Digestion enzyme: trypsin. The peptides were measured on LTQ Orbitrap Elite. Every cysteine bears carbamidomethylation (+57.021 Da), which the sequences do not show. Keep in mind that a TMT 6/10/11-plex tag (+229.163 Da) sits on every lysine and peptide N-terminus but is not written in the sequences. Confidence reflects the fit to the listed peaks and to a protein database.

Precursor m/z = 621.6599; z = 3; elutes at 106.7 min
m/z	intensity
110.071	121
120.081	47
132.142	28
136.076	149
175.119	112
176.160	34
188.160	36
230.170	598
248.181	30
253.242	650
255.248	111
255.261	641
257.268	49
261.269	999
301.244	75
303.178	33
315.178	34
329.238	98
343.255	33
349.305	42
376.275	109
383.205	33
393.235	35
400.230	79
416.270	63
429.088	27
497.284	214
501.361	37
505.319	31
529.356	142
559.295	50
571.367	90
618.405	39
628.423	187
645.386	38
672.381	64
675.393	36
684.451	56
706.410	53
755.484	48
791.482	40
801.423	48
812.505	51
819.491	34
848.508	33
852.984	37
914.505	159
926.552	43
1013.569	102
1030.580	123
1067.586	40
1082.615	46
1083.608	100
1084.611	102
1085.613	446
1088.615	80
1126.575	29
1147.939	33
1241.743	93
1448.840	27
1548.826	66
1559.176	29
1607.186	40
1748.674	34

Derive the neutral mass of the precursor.
1861.958 Da = 3 × (m/z − 1.00728).

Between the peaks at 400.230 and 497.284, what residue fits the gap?
gap=97.054; residue=proline (P); residue mass=97.053

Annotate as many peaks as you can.
175.119 y1 +R, 303.178 y3 +GA, 400.230 y4 +P, 497.284 y5 +P, 329.238 b1 +V, 416.270 b2 +S, 529.356 b3 +L, 628.423 b4 +V, 791.482 b5 +Y, 848.508 b6 +G, 383.205 y4-NH3, 301.244 a1, 501.361 a3, 136.076 immonium Y, 230.170 cleaved tag

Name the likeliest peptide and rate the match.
{"VSLVYGQM(+15.99)NEPPGAR": "99%"}

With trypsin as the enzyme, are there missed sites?
There are none.

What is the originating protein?
ATP synthase subunit beta (MGAL_10B034457, A0A8B6H7T7), residues 291 to 305.

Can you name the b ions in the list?
b1, b2, b3, b4, b5 and b6.

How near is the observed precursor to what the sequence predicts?
Error in ppm: +1.0 (calculated m/z 621.6593).